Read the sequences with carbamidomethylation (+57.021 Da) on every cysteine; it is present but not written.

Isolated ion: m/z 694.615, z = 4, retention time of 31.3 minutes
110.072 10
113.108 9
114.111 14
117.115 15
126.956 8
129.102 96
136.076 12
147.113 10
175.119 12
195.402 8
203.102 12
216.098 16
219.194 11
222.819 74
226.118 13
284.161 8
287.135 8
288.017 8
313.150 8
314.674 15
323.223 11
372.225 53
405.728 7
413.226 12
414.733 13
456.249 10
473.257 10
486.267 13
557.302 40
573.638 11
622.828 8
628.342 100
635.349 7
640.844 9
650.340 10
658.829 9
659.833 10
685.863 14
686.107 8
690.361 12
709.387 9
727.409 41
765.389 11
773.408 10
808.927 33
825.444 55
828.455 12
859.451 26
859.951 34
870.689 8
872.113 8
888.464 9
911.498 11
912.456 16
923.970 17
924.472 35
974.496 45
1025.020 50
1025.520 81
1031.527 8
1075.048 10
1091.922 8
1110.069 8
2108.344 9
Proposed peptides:
- KSGAAAAAVTTETAQHAQGAKPQVQ(deam)PQK | low
- KSGAAAAAVTTETAQHAQGAKPQ(deam)VQPQK | low
From protein: Ferrochelatase, mitochondrial (FECH, P22830); Location: 37-64; Taxon: Homo sapiens; Measured neutral mass: 2774.431 Da
Fragment annotation (first sequence):
147.113 → y1
372.225 → y3
825.444 → y7
413.226 → y7^2+
640.844 → y12^2+
473.257 → y13^3+
773.408 → y14^2+
808.927 → y15^2+
859.451 → y16^2+
923.970 → y17^2+
974.496 → y18^2+
1025.020 → y19^2+
1110.069 → y21^2+
486.267 → b6
557.302 → b7
628.342 → b8
314.674 → b8^2+
727.409 → b9
828.455 → b10
414.733 → b10^2+
129.102 → y1-H2O
405.728 → b10-H2O^2+
911.498 → b11-H2O
456.249 → b11-H2O^2+
690.361 → precursor-NH3^4+
203.102 → internal-TT
216.098 → internal-SGA
226.118 → internal-PQ
287.135 → internal-SGAA
110.072 → immonium H
859.951 → y16^2+ M+1
924.472 → y17^2+ M+1
1025.520 → y19^2+ M+1

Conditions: Sample source (organism): Homo sapiens. The sample: material: kidney tissue; method: LC-MS/MS, Q Exactive HF. Fragmentation mode: HCD.